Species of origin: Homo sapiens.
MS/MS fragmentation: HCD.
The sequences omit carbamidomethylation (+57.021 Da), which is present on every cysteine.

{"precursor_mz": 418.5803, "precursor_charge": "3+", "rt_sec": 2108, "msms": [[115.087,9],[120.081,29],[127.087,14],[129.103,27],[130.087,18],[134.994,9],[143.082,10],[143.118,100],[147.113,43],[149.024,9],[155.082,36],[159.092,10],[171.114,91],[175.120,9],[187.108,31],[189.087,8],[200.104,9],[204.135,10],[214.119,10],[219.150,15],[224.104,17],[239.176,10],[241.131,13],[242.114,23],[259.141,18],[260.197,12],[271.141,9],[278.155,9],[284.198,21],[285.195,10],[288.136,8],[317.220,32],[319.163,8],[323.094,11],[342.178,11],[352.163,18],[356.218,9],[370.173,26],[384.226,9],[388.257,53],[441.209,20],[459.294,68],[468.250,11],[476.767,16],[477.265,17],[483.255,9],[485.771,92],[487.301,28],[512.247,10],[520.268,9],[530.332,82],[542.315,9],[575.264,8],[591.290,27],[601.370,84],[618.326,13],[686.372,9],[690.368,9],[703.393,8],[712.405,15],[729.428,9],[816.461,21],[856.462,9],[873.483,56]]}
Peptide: AVIPGSQAAAAGLK
Confidence: 99%
Modified residues: none
Chemical formula: C55H96N16O17
Theoretical neutral mass: 1252.7139 Da
Precursor mass error: +4.1 ppm
Matched intensity: 74%
From protein: Rhophilin-1 (RHPN1, Q8TCX5)
Protein positions: 537-550
Protein's organism: Homo sapiens
Measured neutral mass: 1252.719 Da
Stretches of unproven order: A1-V2
Annotation: internal AA-CO at 115.087, internal PG-CO at 127.087, y1-H2O at 129.103, y1-NH3 at 130.087, internal AA at 143.082, a2 at 143.118, y1 at 147.113, internal PG at 155.082, b2 at 171.114, internal QA at 200.104, internal AAA at 214.119, internal PGS-H2O at 224.104, internal PGS at 242.114, y2 at 260.197, internal QAA at 271.141, b3 at 284.198, y3 at 317.220, internal QAAA at 342.178, internal PGSQ at 370.173, y4 at 388.257, internal PGSQA at 441.209, y5 at 459.294, y11-H2O(2+) at 476.767, y11-H2O(2+) 13C at 477.265, y11(2+) at 485.771, internal PGSQAA at 512.247, y6 at 530.332, y12(2+) at 542.315, y7 at 601.370, y8-NH3 at 712.405, y8 at 729.428, y9 at 816.461, y10-NH3 at 856.462, y10 at 873.483